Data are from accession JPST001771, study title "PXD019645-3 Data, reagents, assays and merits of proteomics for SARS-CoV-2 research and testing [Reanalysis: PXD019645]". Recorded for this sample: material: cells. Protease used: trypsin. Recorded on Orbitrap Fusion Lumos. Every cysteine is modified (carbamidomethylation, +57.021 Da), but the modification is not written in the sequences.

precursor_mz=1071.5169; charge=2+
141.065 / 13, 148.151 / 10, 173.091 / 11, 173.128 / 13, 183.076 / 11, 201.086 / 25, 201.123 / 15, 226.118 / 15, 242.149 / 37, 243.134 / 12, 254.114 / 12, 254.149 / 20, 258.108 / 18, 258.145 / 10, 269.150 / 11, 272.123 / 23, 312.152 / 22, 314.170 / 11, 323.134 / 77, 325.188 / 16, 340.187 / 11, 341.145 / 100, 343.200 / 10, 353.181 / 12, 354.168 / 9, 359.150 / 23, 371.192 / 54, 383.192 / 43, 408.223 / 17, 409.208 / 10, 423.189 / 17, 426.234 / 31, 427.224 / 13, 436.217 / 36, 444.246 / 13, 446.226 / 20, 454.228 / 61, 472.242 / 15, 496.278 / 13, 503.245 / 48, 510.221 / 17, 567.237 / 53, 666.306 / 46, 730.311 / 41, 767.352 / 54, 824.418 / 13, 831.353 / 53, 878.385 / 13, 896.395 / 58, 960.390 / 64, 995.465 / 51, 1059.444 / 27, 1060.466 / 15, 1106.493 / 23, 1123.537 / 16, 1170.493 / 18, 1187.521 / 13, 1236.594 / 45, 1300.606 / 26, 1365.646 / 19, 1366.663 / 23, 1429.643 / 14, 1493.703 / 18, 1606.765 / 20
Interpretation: EAASILQELQVETYGSM(ox)EK
Chance of being right: 99%
PTMs: oxidation on M17 | Chemical formula: C91H148N22O35S | Monoisotopic mass: 2141.0198 Da | Precursor mass error: -0.3 ppm | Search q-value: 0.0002 | Order not shown by the fragments: E1-A2, L6-Q7, Q10-V11, M17-K19
What each peak is: 173.091 (a2) | 183.076 (b2-H2O) | 201.086 (b2) | 254.114 (b3-H2O) | 258.145 (y2-H2O) | 272.123 (b3) | 341.145 (b4-H2O) | 353.181 (internal LQE-H2O) | 359.150 (b4) | 371.192 (internal LQE) | 423.189 (y3) | 444.246 (a5) | 446.226 (y4-CH4SO) | 454.228 (b5-H2O) | 472.242 (b5) | 503.245 (y5-CH4SO) | 510.221 (y4) | 567.237 (y5) | 666.306 (y6-CH4SO) | 730.311 (y6) | 767.352 (y7-CH4SO) | 824.418 (b8-H2O) | 831.353 (y7) | 896.395 (y8-CH4SO) | 960.390 (y8) | 995.465 (y9-CH4SO) | 1170.493 (y10-NH3) | 1187.521 (y10) | 1300.606 (y11) | 1365.646 (y12-CH4SO) | 1429.643 (y12) | 1493.703 (y13-CH4SO)